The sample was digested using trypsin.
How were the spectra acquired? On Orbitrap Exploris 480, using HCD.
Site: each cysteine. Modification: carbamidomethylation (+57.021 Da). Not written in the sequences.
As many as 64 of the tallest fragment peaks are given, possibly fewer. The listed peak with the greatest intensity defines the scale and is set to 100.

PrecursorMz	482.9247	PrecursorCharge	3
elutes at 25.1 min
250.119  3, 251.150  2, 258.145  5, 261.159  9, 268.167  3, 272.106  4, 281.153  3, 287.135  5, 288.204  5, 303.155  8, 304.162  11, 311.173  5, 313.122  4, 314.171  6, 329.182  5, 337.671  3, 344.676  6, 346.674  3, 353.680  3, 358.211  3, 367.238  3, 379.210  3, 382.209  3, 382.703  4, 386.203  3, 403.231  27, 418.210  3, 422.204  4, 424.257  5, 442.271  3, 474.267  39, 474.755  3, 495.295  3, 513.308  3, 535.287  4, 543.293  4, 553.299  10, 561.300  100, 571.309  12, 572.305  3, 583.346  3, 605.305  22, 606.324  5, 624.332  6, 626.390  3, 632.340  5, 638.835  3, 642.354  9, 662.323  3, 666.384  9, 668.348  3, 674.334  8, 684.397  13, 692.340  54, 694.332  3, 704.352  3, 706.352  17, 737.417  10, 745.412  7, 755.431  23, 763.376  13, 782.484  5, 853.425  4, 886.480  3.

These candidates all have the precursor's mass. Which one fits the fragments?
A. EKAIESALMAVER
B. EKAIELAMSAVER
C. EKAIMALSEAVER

Candidate B. Totals of matched b and y ions: 10 for A, 16 for B and 8 for C.

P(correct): 99%
What each peak is:
| m/z | ion |
|---|---|
| 258.145 | b2 |
| 281.153 | y5(2+) |
| 287.135 | y2-NH3 |
| 304.162 | y2 |
| 311.173 | b3-H2O |
| 314.171 | internal AIE |
| 329.182 | b3 |
| 337.671 | y6-H2O(2+) |
| 346.674 | y6(2+) |
| 386.203 | y3-NH3 |
| 403.231 | y3 |
| 424.257 | b4-H2O |
| 442.271 | b4 |
| 474.267 | y4 |
| 543.293 | y5-H2O |
| 553.299 | b5-H2O |
| 561.300 | y5 |
| 571.309 | b5 |
| 572.305 | b11(2+) |
| 666.384 | b6-H2O |
| 674.334 | y6-H2O |
| 684.397 | b6 |
| 692.340 | y6 |
| 737.417 | b7-H2O |
| 755.431 | b7 |
| 763.376 | y7 |
| 886.480 | b8 |